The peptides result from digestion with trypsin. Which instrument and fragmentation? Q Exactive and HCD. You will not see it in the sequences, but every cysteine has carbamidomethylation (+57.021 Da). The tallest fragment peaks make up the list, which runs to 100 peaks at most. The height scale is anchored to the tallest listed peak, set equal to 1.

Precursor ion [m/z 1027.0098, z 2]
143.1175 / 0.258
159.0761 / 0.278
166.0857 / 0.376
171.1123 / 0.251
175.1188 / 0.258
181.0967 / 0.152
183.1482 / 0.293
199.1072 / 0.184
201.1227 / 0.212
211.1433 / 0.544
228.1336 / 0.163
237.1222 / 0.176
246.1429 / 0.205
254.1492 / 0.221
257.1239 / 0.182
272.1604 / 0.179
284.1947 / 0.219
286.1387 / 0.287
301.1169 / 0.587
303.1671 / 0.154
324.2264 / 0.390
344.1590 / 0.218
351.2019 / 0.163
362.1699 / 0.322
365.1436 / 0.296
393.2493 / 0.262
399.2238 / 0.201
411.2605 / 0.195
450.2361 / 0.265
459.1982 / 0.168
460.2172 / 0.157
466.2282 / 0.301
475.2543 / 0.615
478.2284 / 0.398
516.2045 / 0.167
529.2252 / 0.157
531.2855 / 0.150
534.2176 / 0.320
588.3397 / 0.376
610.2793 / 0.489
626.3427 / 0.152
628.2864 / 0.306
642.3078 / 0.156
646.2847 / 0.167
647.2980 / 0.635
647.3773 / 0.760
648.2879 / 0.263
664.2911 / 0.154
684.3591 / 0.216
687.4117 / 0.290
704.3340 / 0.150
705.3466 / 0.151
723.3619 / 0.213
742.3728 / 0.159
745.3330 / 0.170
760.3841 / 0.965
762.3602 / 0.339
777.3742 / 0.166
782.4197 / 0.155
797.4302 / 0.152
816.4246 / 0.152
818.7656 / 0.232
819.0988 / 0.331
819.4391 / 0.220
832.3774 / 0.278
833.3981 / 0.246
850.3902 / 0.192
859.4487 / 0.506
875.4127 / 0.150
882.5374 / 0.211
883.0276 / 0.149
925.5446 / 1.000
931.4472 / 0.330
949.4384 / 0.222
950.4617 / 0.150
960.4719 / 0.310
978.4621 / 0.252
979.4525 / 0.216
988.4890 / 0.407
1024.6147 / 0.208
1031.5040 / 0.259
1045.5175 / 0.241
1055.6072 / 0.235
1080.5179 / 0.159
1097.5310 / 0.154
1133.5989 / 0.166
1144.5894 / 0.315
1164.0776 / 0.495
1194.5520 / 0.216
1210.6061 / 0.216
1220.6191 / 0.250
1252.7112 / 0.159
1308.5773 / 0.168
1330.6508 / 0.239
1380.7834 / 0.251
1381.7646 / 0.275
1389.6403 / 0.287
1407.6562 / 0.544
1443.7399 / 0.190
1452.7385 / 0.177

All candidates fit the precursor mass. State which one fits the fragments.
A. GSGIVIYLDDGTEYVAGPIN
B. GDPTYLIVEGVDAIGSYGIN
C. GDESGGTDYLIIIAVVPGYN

B, i.e. GDPTYLIVEGVDAIGSYGIN. Matches (b and y ions) = 1 for A, 15 for B and 0 for C.

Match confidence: 0.99
Marked peaks:
228.1336	y2-H2O
246.1429	y2
286.1387	y3-NH3
303.1671	y3
344.1590	PTY-H2O internal
362.1699	PTY internal
365.1436	GSYG internal
399.2238	IVEG internal
466.2282	y4
475.2543	PTYL internal
516.2045	b5-H2O
534.2176	b5
588.3397	PTYLI internal
610.2793	y6
647.2980	b6
705.3466	y7-H2O
723.3619	y7
742.3728	b7-H2O
760.3841	b7
777.3742	y8-NH3
859.4487	b8
988.4890	b9
1045.5175	b10
1144.5894	b11
1194.5520	y12
1330.6508	b13
1443.7399	b14